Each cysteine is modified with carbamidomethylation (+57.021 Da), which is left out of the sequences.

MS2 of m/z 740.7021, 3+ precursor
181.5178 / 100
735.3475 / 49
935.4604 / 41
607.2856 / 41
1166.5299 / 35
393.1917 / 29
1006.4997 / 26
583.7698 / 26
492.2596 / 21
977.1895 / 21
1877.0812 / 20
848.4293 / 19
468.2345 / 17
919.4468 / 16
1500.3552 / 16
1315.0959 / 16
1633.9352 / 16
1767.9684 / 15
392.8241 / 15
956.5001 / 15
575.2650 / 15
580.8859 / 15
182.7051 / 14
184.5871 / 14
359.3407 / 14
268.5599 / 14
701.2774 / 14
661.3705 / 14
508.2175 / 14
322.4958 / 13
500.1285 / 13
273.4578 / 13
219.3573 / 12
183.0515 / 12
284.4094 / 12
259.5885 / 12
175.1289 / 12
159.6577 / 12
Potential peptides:
  LKQQYFFVCASLQDVMSR - very high
Modifications: only the fixed ones
Chemical formula: C99H154N26O28S2
Mass error: -1.0 ppm
Matched intensity: 40%
Bonds covered: 9 of 17
Protein: Alpha-1,4 glucan phosphorylase (PHOA, Q2VA40)
Location: 326-343
Species: Chlamydomonas reinhardtii
Measured neutral mass: 2219.084 Da
Interpreted peaks:
- y3, 393.1917
- y4, 492.2596
- y5, 607.2856
- y6, 735.3475
- y7, 848.4293
- y8, 935.4604
- y8++, 468.2345
- y9, 1006.4997
- y10, 1166.5299
- y10++, 583.7698
- b5, 661.3705

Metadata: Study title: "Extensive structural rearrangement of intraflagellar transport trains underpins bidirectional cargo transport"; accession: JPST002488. The sample originates from Chlamydomonas reinhardtii. Conditions of this sample: strain: CC-4422 (dhc1b-3, mt+); genotype: dhc1b-3 temperature-sensitive dynein-2 heavy chain mutant; material: cilia; treatment: 34 °C for 10 hours, in situ DSSO cross-linking; medium: Tris-acetate-phosphate (TAP); extract: DSSO cross-linked peptides, size exclusion chromatography fraction; fraction: SEC C4. Enzyme: trypsin. Instrument | Orbitrap Eclipse.